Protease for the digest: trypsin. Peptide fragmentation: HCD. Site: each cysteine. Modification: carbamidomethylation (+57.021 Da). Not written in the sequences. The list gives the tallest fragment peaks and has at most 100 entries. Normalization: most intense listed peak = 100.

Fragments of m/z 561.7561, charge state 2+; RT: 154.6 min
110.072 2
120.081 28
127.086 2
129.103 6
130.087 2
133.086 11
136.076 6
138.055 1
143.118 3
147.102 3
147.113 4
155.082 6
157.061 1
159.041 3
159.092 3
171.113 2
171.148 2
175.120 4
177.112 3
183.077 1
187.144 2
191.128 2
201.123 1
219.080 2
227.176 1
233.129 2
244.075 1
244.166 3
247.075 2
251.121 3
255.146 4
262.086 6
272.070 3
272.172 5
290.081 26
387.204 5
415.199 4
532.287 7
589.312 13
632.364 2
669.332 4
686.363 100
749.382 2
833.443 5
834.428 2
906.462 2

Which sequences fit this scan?
(+43.01)-DMFPGPYPR
ID confidence: very high, 99%
Competing matches: none found

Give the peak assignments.
120.08 is immonium F, 127.09 is internal PG-CO, 136.08 is immonium Y, 155.08 is internal PG, 159.04 is b1, 175.12 is y1, 255.15 is y2-NH3, 262.09 is a2, 272.07 is b2-H2O, 272.17 is y2, 290.08 is b2, 415.20 is internal PGPY, 532.29 is y4, 589.31 is y5, 669.33 is y6-NH3, 686.36 is y6, 833.44 is y7